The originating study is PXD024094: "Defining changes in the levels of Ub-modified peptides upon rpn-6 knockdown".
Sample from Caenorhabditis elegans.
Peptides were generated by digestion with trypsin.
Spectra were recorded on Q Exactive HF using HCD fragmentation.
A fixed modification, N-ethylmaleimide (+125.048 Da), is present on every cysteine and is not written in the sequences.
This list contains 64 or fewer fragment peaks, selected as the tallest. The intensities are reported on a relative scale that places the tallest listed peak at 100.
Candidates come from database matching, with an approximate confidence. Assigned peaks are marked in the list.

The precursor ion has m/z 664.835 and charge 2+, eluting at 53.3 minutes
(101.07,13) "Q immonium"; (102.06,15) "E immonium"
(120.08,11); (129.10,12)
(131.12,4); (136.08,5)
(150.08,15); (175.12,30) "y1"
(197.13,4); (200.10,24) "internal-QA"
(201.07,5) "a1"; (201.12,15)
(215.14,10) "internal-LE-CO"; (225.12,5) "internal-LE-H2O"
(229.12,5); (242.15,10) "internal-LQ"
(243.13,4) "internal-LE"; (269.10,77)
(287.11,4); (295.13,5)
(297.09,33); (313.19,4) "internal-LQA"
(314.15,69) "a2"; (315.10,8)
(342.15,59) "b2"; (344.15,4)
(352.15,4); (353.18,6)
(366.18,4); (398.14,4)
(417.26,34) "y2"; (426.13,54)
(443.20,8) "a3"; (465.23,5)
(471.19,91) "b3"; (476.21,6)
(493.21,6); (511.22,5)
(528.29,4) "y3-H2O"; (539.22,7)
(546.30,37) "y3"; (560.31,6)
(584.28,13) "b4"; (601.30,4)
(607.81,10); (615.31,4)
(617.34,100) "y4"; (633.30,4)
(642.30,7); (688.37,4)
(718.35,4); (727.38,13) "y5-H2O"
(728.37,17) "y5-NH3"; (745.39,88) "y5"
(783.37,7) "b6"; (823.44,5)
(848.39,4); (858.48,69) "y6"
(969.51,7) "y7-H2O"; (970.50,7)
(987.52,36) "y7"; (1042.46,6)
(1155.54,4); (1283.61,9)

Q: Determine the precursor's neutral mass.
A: Applying (m/z − 1.00728) × 2 yields 1327.655 Da.

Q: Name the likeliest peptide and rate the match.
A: CLELQAEK(gg)R
How sure: near certain
Alternative assignments: n/a

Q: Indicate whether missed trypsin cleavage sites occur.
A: Missed sites: 0.

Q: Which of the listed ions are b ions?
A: b2, b3, b4 and b6.

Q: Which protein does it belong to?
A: Peptide transporter family 1 (pept-1, Q21219), residues 294 to 302.

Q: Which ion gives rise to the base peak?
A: m/z 617.34 is y4: the last 4 residues (AEKR), charge 1+.